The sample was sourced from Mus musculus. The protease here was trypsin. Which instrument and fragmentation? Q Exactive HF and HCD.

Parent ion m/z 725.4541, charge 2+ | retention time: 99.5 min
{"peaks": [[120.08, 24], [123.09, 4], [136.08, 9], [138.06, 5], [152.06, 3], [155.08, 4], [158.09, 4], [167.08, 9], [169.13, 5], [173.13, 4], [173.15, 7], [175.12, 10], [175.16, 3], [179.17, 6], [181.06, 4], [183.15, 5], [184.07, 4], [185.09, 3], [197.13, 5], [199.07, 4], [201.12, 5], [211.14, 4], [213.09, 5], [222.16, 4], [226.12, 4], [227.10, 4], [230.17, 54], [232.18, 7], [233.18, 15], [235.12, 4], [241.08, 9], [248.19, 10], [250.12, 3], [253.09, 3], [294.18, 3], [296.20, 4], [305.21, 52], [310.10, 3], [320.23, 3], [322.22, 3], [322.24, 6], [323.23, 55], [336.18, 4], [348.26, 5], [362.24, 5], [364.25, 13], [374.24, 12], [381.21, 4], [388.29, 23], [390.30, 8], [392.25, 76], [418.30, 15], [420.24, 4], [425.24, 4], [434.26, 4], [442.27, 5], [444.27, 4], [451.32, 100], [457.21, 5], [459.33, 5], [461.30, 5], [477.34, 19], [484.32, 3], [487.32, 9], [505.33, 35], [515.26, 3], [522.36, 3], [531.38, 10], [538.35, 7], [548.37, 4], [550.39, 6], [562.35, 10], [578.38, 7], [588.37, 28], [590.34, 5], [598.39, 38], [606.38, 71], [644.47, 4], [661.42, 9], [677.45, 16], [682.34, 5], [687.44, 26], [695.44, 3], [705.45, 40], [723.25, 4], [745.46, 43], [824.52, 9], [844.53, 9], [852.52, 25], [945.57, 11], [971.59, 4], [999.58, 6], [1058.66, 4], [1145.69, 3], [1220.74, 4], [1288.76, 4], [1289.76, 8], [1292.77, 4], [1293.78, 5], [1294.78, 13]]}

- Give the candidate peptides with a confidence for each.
  1) [TMTpro]-SITVFFK[TMTpro] (prob. 99%)

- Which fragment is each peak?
  y1+ at 451.32, y2+ at 598.39, y3+ at 745.46, y4+ at 844.53, y5+ at 945.57, y6+ at 1058.66, b1+ at 392.25, b2+ at 505.33, b3+ at 606.38, b4+ at 705.45, b5+ at 852.52, b6+ at 999.58, b2-H2O+ at 487.32, b3-H2O+ at 588.37, b4-H2O+ at 687.44, a1+ at 364.25, a2+ at 477.34, a3+ at 578.38, a4+ at 677.45, a5+ at 824.52, a6+ at 971.59, internal TV-CO at 173.13, internal TV at 201.12, imm F at 120.08, intact tag at 305.21

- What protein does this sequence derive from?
  Monocarboxylate transporter 1 (Slc16a1, P53986), residues 39 to 45.

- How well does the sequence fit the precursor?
  Compared with the calculated m/z (725.4517), the error amounts to +3.3 ppm.

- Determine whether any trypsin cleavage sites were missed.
  Count: 0.